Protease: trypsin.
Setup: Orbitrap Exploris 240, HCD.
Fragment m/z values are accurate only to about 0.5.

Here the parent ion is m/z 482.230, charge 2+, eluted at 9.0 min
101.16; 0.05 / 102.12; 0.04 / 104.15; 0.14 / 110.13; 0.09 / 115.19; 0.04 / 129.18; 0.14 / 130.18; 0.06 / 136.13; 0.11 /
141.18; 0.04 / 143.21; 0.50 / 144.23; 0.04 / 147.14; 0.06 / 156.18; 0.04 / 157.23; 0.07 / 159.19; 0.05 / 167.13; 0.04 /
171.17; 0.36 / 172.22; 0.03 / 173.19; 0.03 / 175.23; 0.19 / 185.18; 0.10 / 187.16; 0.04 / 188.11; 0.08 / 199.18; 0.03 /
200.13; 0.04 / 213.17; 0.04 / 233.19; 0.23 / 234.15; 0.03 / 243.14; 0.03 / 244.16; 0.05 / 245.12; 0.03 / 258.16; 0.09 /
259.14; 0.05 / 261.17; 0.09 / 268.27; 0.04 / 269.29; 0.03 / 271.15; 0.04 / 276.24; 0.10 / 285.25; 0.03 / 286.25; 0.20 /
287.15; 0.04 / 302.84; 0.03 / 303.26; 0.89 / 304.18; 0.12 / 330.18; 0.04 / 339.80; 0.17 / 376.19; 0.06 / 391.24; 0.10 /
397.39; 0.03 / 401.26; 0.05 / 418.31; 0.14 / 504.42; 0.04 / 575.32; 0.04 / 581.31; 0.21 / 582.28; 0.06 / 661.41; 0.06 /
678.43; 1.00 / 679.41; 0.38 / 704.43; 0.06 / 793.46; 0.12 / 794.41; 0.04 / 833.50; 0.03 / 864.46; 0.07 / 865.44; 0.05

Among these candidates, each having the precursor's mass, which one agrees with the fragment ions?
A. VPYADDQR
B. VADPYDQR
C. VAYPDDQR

Candidate B. For the b and y ions, the match counts are 6 for A, 12 for B and 8 for C.

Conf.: 99%
Matched peaks:
| m/z | ion |
|---|---|
| 136.13 | imm(Y) |
| 143.21 | a2 |
| 157.23 | y1-H2O |
| 171.17 | b2 |
| 175.23 | y1 |
| 258.16 | a3 |
| 268.27 | b3-H2O |
| 285.25 | y2-H2O |
| 286.25 | b3 |
| 303.26 | y2 |
| 339.80 | y5 2+ |
| 401.26 | y3-NH3 |
| 418.31 | y3 |
| 581.31 | y4 |
| 582.28 | y4 isotope |
| 678.43 | y5 |
| 679.41 | y5 isotope |
| 793.46 | y6 |
| 794.41 | y6 isotope |
| 864.46 | y7 |
| 865.44 | y7 isotope |